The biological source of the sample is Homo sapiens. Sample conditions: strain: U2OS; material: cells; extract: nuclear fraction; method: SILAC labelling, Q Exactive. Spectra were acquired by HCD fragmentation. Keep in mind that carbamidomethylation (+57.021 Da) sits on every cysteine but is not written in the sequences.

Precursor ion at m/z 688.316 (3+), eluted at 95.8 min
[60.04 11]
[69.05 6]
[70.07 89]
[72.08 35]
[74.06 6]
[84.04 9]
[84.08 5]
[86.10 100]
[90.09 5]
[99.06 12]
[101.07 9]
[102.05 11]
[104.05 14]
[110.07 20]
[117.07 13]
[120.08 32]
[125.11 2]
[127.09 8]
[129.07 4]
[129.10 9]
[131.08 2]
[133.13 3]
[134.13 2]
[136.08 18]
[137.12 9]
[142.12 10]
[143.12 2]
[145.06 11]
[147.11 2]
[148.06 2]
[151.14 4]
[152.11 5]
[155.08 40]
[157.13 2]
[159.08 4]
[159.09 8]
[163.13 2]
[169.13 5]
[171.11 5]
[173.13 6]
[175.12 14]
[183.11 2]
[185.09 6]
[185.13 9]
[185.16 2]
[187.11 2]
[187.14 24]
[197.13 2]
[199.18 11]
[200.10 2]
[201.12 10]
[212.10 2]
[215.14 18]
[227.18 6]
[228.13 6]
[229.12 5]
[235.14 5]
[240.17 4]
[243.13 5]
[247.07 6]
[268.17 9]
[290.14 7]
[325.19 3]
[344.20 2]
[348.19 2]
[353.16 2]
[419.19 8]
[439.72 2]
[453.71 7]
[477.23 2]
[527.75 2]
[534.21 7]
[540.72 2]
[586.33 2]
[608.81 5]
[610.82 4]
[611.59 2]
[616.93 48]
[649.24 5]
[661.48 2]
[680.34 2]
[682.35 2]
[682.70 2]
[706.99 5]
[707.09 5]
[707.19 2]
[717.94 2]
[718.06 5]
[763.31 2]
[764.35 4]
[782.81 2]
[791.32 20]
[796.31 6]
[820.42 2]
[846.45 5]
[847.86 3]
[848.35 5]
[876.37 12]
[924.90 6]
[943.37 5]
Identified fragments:
ion	m/z
y1	175.12
y2	290.14
y3	419.19
y4	534.21
y5	649.24
y6	796.31
y7	943.37
y8(2+)	540.72
y13(2+)	791.32
y14(2+)	847.86
y15(2+)	876.37
y16(2+)	924.90
y16(3+)	616.93
b2	215.14
y13-NH3(2+)	782.81
b2-H2O	197.13
a2	187.14
internal PG-CO	127.09
internal GI-CO	143.12
internal PG	155.08
internal GI	171.11
internal GIG	228.13
internal PGI	268.17
internal PGIG	325.19
Imm-P	70.07
Imm-T	74.06
Imm-E-H2O	84.04
Imm-L/I	86.10
Imm-Q	101.07
Imm-E	102.05
Imm-M	104.05
Imm-H	110.07
Imm-F	120.08
Ranked matches: {"LTPGIGGMQQHFFDDEDR": 0.99}
Formula: C89H131N25O30S
Monoisotopic mass: 2061.9214 Da
Backbone bonds with an ion: 12 of 17
Species: Homo sapiens
Residues the ladder does not order: L1-T2, G6-Q10